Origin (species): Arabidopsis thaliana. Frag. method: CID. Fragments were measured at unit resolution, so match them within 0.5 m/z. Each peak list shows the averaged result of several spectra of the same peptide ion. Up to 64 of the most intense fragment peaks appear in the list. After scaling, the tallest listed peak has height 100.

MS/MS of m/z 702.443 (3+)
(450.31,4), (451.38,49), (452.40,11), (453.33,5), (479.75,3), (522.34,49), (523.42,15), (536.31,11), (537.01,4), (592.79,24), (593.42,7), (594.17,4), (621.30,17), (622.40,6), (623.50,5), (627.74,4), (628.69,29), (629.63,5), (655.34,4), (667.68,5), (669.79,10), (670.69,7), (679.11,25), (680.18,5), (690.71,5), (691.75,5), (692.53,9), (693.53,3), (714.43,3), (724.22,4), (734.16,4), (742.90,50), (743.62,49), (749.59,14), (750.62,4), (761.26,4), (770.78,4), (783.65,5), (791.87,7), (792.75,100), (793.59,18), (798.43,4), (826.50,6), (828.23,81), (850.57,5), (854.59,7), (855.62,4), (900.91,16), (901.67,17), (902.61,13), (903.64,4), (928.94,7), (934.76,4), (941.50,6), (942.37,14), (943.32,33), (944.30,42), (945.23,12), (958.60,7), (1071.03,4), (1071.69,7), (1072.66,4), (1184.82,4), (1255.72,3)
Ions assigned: 451.38 y1 +K[iTRAQ8plex] | 522.34 y2 +A | 621.30 y3 +V | 692.53 y4 +A | 749.59 y5 +G | 850.57 y6 +T | 958.60 b7 | 1071.69 b8 +I | 536.31 b8^2+ | 1184.82 b9 +L | 592.79 b9^2+ | 1255.72 b10 +A | 628.69 b10^2+ | 679.11 b11^2+ +T | 742.90 b13^2+ +GA | 792.75 b14^2+ +V | 828.23 b15^2+ +A | 452.40 y1 13C | 523.42 y2 13C | 622.40 y3 13C | 693.53 y4 13C | 750.62 y5 13C | 1072.66 b8 13C
Possible identities: {"[iTRAQ8plex]-AILADAVILATGAVAK[iTRAQ8plex]": "99%"}
Explained intensity: 58%; From protein: Thioredoxin reductase 1, mitochondrial (NTR1, Q39243); Stretches of unproven order: A1-V7